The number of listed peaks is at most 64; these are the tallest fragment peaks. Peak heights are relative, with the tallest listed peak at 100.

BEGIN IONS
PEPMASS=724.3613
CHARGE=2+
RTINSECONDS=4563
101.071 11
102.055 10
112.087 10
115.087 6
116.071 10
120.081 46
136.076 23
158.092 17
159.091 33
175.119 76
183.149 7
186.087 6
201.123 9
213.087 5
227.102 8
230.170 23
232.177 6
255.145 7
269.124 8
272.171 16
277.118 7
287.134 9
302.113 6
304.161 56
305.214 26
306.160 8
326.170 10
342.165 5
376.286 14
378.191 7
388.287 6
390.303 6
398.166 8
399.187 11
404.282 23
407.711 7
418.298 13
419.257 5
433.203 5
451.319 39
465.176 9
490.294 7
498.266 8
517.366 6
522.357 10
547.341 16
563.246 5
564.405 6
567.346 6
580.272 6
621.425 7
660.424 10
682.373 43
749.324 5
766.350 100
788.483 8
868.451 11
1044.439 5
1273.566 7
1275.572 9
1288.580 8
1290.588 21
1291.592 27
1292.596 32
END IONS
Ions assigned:
175.119,y1+
304.161,y2+
433.203,y3+
580.272,y4+
766.350,y5+
1044.439,y7+
404.282,b1+
567.346,b2+
682.373,b3+
868.451,b4+
158.092,y1-NH3+
287.134,y2-NH3+
563.246,y4-NH3+
749.324,y5-NH3+
376.286,a1+
277.118,int. FE
302.113,int. DW
465.176,int. YDW
102.055,Imm-E
112.087,Imm-R-NH3
120.081,Imm-F
136.076,Imm-Y
159.091,Imm-W
305.214,cleaved tag
Putative peptide: (+304.21)-VYDWFEER
Assignment confidence: secure, 99%
Other possibilities: none in contention
Monoisotopic mass: 1446.7104 Da
Precursor mass error: -1.6 ppm
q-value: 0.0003
Protein match: Cytochrome b6 (petB, P56773)
Location: 4-11
Organism: Arabidopsis thaliana
Measured neutral mass: 1446.708 Da
Residues whose order the peaks leave open: none

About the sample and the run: Sample from Arabidopsis thaliana. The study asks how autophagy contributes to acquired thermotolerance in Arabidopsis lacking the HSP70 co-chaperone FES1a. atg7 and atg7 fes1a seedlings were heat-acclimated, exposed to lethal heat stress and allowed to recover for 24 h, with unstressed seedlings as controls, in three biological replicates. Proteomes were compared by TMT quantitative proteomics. Experimental condition: material: seedlings; medium: MS solid medium. Proteins were digested with trypsin. Spectra were recorded on Q Exactive HF using HCD fragmentation.